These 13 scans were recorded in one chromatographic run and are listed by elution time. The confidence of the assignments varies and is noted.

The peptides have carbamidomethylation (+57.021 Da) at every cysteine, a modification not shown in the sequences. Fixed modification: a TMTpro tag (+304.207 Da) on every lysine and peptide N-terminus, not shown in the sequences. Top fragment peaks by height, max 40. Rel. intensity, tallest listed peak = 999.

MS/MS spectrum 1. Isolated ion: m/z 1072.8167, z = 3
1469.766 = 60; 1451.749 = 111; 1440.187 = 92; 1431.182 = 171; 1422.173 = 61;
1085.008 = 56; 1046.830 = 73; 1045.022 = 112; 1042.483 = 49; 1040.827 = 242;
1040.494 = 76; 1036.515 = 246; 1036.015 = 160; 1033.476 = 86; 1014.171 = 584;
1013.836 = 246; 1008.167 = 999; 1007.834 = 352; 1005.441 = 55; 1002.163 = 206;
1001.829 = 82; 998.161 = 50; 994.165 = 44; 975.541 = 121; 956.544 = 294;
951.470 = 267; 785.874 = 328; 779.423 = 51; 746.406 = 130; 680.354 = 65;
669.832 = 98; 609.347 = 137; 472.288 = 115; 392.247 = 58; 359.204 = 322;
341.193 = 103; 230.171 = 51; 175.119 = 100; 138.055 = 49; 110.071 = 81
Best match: SGSGSVGNGSSRYS[Phospho]PSQNS[Phospho]PIHHIPSR (0.30) or SGSGSVGNGS[Phospho]SRYS[Phospho]PSQNSPIHHIPSR (0.10) or SGSGSVGNGSS[Phospho]RYS[Phospho]PSQNSPIHHIPSR (0.10) or SGSGSVGNGS[Phospho]SRYSPSQNS[Phospho]PIHHIPSR (0.10)
The site of the modification is ambiguous.
Annotated peaks, taking the likeliest candidate:
y1 175.119
y3 359.204
y4 472.288
y5 609.347
y6 746.406
y8 956.544
b1 392.247
b5 680.354
b6 779.423
y3-18 341.193
y13-98 1451.749
y19-98(2+) 1085.008
imm. H 110.071

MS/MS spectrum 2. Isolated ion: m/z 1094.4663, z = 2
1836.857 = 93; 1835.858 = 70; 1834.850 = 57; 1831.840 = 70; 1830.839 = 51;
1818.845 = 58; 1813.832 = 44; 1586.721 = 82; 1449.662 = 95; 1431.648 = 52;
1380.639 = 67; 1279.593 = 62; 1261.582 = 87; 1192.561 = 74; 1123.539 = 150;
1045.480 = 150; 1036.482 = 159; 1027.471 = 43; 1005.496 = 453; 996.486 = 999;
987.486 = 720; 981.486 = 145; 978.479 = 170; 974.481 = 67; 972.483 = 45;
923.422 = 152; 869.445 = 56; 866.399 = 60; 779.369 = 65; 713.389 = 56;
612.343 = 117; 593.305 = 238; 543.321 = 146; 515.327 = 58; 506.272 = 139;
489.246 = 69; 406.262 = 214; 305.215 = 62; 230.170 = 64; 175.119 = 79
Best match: THS[Phospho]TSS[Phospho]SLGSGESPFSR (0.90) or THS[Phospho]TS[Phospho]SSLGSGESPFSR (0.05)
The site of the modification is ambiguous.
Annotated peaks, taking the likeliest candidate:
y1 175.119
y4 506.272
y5 593.305
y7 779.369
y8 866.399
y9 923.422
y11 1123.539
b1 406.262
b2 543.321
y4-17 489.246
y12-98 1192.561
y13-98 1279.593
y14-98 1380.639
b3-98 612.343
b4-98 713.389
a2 515.327
parent-98(2+) 1045.480
cleaved tag 305.215

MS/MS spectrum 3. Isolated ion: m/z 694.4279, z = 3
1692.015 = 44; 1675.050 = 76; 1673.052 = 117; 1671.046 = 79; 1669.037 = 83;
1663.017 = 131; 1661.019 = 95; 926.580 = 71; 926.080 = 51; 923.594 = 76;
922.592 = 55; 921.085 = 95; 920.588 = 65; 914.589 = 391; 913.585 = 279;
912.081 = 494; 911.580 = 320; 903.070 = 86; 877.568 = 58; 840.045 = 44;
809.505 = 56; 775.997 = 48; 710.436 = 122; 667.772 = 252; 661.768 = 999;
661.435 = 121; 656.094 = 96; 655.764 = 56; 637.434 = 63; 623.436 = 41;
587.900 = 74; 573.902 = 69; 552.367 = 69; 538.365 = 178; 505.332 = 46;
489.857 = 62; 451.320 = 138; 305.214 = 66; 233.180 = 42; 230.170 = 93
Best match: RKIS[Phospho]VVSATK (0.99)
Annotated peaks:
y1 451.320
y2 552.367
y4 710.436
y5 809.505
b4-98(2+) 538.365
b5-98(2+) 587.900
b6-98(2+) 637.434
parent-98(3+) 661.768
cleaved tag 305.214

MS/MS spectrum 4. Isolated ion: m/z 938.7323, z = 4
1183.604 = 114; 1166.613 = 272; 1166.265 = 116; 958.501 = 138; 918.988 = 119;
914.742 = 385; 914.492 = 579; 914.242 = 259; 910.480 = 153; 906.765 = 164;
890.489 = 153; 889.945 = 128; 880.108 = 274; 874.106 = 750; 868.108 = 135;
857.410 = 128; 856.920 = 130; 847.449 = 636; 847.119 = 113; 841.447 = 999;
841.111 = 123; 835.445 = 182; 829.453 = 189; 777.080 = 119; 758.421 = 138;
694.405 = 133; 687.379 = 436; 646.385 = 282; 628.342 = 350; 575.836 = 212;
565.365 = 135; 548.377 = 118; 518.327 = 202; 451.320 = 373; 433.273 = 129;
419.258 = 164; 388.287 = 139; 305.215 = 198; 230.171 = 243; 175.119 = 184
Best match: KIQQGEEEEKES[Phospho]SGEIEAAPVTGTGR (0.35) or KIQQGEEEEKESS[Phospho]GEIEAAPVTGTGR (0.25)
The site of the modification is ambiguous.
Annotated peaks, taking the likeliest candidate:
y1 175.119
y7 687.379
y8 758.421
y9 829.453
y10 958.501
y12-17 1183.604
parent-98(4+) 914.242
cleaved tag 305.215
parent-98(4+) isotope 914.492
parent-98(4+) 2nd isotope 914.742

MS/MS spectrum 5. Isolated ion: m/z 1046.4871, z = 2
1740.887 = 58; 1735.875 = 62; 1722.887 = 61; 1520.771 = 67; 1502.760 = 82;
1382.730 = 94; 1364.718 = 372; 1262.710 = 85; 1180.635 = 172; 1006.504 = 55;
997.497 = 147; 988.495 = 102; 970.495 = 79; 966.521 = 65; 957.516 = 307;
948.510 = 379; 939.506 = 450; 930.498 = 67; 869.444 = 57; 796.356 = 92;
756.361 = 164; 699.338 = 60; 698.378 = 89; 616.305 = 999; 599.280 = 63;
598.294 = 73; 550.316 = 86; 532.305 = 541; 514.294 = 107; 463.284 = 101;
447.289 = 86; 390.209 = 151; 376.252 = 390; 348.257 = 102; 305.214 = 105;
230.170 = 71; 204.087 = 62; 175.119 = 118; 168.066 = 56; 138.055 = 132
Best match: ASS[Phospho]PSPLTIGT[Phospho]PESQR (0.90) or ASSPS[Phospho]PLTIGT[Phospho]PESQR (0.05)
The site of the modification is ambiguous.
Annotated peaks, taking the likeliest candidate:
y1 175.119
y3 390.209
y5 616.305
b1 376.252
b2 463.284
y5-18 598.294
y5-17 599.280
y6-98 699.338
y7-98 756.361
y8-98 869.444
y9-98 970.495
y11-98 1180.635
y13-98 1364.718
b3-98 532.305
b5-18 796.356
a1 348.257
parent-98(2+) 997.497
cleaved tag 305.214

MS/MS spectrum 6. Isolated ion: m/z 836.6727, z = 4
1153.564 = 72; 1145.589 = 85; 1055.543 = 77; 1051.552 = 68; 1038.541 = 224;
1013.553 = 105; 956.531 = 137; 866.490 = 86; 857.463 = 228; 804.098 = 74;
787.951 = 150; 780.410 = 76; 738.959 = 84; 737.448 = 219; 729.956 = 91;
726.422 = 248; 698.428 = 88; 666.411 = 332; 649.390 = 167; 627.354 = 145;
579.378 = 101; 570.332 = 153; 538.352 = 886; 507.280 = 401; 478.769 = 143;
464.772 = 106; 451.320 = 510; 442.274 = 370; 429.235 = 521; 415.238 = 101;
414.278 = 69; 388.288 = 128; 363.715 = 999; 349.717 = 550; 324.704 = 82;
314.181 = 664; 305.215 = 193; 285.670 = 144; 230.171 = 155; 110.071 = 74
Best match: HQGVMVGMGQKDS[Phospho]YVGDEAQSK (0.95)
Annotated peaks:
y1 451.320
y2 538.352
y3 666.411
y4 737.448
y5 866.490
y7 1038.541
b1 442.274
b2 570.332
b2(2+) 285.670
b3 627.354
b3(2+) 314.181
b4 726.422
b4(2+) 363.715
b5 857.463
b5(2+) 429.235
b6 956.531
b6(2+) 478.769
b7 1013.553
b7(2+) 507.280
b15(2+) 1153.564
y3-17 649.390
y3-18(2+) 324.704
y14-98(2+) 1051.552
y16-98(2+) 1145.589
a1 414.278
a4 698.428
imm. H 110.071
cleaved tag 305.215

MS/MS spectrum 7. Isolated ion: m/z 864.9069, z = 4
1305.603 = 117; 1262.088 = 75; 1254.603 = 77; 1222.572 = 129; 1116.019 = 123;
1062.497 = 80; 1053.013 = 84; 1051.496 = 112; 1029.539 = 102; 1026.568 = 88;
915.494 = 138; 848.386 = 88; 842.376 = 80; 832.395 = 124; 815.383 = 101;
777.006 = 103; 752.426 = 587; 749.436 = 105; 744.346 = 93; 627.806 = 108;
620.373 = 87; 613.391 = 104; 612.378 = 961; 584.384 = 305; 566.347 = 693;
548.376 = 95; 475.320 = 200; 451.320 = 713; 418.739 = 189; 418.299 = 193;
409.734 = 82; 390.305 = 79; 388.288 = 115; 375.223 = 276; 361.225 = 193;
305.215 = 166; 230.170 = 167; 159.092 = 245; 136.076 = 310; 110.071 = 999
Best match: IGHHSTSDDSS[Phospho]AYRSVDEVNYWDK (0.35) or IGHHSTSDDSSAYRS[Phospho]VDEVNYWDK (0.30) or IGHHSTSDDS[Phospho]SAYRSVDEVNYWDK (0.30)
The site of the modification is ambiguous.
Annotated peaks, taking the likeliest candidate:
y1 451.320
y2 566.347
y3 752.426
y4 915.494
y5 1029.539
b1 418.299
b2 475.320
b3 612.378
b4 749.436
b4(2+) 375.223
b5(2+) 418.739
b9 1254.603
b9(2+) 627.806
b18(3+) 777.006
y15-98(2+) 1053.013
y19-98(2+) 1262.088
y20-98(2+) 1305.603
b5-18(2+) 409.734
b17-98(2+) 1051.496
b18-98(2+) 1116.019
b20-98(2+) 1222.572
a1 390.305
a3 584.384
imm. H 110.071
imm. Y 136.076
imm. W 159.092
cleaved tag 305.215

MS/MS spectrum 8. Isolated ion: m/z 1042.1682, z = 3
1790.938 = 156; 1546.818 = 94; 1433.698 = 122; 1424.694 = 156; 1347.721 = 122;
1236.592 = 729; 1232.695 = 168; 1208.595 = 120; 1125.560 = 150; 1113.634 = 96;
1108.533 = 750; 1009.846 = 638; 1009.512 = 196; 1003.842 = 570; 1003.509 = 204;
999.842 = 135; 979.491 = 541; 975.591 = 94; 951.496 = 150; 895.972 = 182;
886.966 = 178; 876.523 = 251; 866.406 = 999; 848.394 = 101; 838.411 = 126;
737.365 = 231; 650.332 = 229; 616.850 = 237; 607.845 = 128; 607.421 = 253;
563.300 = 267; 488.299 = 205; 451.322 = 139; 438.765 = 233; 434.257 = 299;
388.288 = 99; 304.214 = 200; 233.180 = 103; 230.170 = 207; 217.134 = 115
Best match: EESSELEQPFAQDTSS[Phospho]VGPDRK (0.45) or EESSELEQPFAQDTS[Phospho]SVGPDRK (0.35) or EESSELEQPFAQDT[Phospho]SSVGPDRK (0.15)
The site of the modification is ambiguous.
Annotated peaks, taking the likeliest candidate:
y1 451.322
y2 607.421
y2(2+) 304.214
y5 876.523
y5(2+) 438.765
y6 975.591
y6(2+) 488.299
b1 434.257
b2 563.300
b3 650.332
b4 737.365
b5 866.406
b6 979.491
b7 1108.533
b8 1236.592
y7-17 1125.560
y9-98 1232.695
y9-98(2+) 616.850
y10-98 1347.721
y12-98 1546.818
y14-98 1790.938
y14-98(2+) 895.972
b5-18 848.394
a5 838.411
a6 951.496
a8 1208.595
parent-98(3+) 1009.512
parent-98(3+) isotope 1009.846

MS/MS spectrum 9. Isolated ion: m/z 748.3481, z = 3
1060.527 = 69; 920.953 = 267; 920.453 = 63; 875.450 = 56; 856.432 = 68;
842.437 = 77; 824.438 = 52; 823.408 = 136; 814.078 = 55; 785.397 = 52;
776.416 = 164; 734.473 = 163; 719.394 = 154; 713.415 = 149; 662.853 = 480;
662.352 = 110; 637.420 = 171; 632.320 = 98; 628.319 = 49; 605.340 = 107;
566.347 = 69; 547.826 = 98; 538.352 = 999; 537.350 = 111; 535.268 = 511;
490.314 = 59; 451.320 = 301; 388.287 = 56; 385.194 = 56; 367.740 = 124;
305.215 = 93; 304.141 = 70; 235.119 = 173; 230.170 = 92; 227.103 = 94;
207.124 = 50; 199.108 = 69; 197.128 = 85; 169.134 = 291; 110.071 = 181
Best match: DDPHACY[Phospho]STVFDK (0.45) or DDPHACYS[Phospho]TVFDK (0.35) or DDPHACYST[Phospho]VFDK (0.15)
The site of the modification is ambiguous.
Annotated peaks, taking the likeliest candidate:
y1 451.320
y2 566.347
y3 713.415
b2 535.268
b3 632.320
b4(2+) 385.194
imm. H 110.071
cleaved tag 305.215

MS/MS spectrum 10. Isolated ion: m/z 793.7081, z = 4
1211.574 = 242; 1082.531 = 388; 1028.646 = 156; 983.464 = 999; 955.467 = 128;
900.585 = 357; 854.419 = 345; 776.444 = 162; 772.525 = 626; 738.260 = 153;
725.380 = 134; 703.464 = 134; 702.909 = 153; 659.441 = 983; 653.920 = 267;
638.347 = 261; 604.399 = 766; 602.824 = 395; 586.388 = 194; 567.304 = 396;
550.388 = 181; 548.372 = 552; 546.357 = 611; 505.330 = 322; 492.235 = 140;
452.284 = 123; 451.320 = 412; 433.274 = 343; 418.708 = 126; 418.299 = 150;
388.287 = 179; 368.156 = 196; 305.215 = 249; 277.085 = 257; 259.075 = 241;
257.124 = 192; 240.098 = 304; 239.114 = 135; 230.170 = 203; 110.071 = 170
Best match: QLLLQQQQQQQVSGLKS[Phospho]PK (0.85) or QLLLQQQQQQQVS[Phospho]GLKSPK (0.15)
The site of the modification is ambiguous.
Annotated peaks, taking the likeliest candidate:
y1 451.320
y2 548.372
y7(2+) 702.909
b1 433.274
b2 546.357
b3 659.441
b4 772.525
b5 900.585
b6 1028.646
y7-98(2+) 653.920
cleaved tag 305.215

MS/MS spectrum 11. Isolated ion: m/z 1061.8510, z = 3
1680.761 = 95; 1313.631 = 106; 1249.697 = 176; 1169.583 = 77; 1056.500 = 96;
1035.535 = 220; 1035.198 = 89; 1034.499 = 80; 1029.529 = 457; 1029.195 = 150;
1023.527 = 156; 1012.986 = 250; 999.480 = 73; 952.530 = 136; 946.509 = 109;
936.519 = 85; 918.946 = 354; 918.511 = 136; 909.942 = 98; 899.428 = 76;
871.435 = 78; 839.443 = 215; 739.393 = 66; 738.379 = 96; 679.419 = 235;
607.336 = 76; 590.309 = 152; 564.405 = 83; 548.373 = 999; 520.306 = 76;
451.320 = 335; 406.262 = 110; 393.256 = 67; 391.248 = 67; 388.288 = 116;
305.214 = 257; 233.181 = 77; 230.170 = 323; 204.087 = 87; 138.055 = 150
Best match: TNSMSSSGLGSPNRSS[Phospho]PSIICMPK (0.90) or TNSMSSSGLGSPNRS[Phospho]SPSIICMPK (0.05)
The site of the modification is ambiguous.
Annotated peaks, taking the likeliest candidate:
y1 451.320
y2 548.373
y3 679.419
y4 839.443
y5 952.530
y8 1249.697
b1 406.262
b2 520.306
b3 607.336
b4 738.379
b7 999.480
b8 1056.500
b9 1169.583
b11 1313.631
b3-17 590.309
b16-98(2+) 918.946
parent-98(3+) 1029.195
cleaved tag 305.214
parent-98(3+) isotope 1029.529

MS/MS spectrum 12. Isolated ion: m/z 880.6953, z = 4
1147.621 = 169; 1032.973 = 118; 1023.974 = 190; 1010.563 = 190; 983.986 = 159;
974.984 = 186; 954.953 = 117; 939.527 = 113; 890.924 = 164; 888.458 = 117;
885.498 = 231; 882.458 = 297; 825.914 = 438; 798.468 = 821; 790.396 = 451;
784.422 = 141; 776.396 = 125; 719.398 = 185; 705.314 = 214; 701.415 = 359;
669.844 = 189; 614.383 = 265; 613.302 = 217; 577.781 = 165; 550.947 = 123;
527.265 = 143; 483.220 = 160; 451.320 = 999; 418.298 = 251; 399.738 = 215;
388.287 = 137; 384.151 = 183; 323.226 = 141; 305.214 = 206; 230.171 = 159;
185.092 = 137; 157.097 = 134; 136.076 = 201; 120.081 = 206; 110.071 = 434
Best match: LWYTAAHHTS[Phospho]LDQSSPPLSGTSPSYK (0.55) or LWYTAAHHT[Phospho]SLDQSSPPLSGTSPSYK (0.40)
The site of the modification is ambiguous.
Annotated peaks, taking the likeliest candidate:
y1 451.320
y2 614.383
y3 701.415
y4 798.468
y4(2+) 399.738
y5 885.498
y11(2+) 719.398
b1 418.298
b5 939.527
b6 1010.563
b7 1147.621
b12(2+) 890.924
b13(2+) 954.953
b11-98(2+) 784.422
b15-18(2+) 1032.973
internal-SP-28 157.097
internal-SP 185.092
imm. H 110.071
imm. Y 136.076
cleaved tag 305.214

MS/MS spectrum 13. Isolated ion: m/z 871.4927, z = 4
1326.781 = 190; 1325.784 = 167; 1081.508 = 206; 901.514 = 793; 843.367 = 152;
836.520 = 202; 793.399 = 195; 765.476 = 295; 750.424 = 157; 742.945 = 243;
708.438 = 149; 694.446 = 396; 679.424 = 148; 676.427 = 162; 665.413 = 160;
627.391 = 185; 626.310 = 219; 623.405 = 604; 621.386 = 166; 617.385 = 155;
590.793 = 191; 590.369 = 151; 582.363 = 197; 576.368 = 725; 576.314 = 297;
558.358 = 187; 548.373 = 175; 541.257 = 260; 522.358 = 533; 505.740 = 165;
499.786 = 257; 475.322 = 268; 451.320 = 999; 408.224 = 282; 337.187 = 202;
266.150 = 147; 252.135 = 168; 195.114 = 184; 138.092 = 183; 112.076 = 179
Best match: AVTPPMPLLTPAT[Phospho]PGGLPPAAAVAAAAATAK (0.80) or AVTPPMPLLT[Phospho]PATPGGLPPAAAVAAAAATAK (0.10)
The site of the modification is ambiguous.
Annotated peaks, taking the likeliest candidate:
y1 451.320
y2 522.358
y3 623.405
y4 694.446
y5 765.476
y6 836.520
y14(2+) 742.945
b2 475.322
b3 576.368
b6 901.514
b10 1325.784
y4-18 676.427
b3-18 558.358
a3 548.373
internal-PP 195.114
internal-PPA 266.150
internal-PPAA 337.187
internal-PPAAA 408.224
b10 isotope 1326.781

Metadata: Material from Homo sapiens was analysed. The study asks how 3D spheroid culture, which mimics malignant peritoneal effusion, changes the proteome and phosphoproteome of high grade endometrial carcinoma cells, and whether the kinase MAPK14 (p38a) is needed for these changes. Wild type and MAPK14 knockout HEC-50B cells were grown as 2D monolayers or 3D spheroids for 12 days in biological triplicate, then TMTpro 16plex labelled and pooled. These runs are the phosphopeptide-enriched fractions of the pooled plex. Experimental condition: strain: HEC-50B; material: cells; time: 12 days culture; extract: phosphopeptides (Fe-NTA enrichment); mixed conditions: wild type and MAPK14 knockout, 2D monolayer and 3D spheroid; fraction: 4. Digestion: trypsin. The instrument in this experiment was Orbitrap Exploris 480; ions were fragmented by HCD.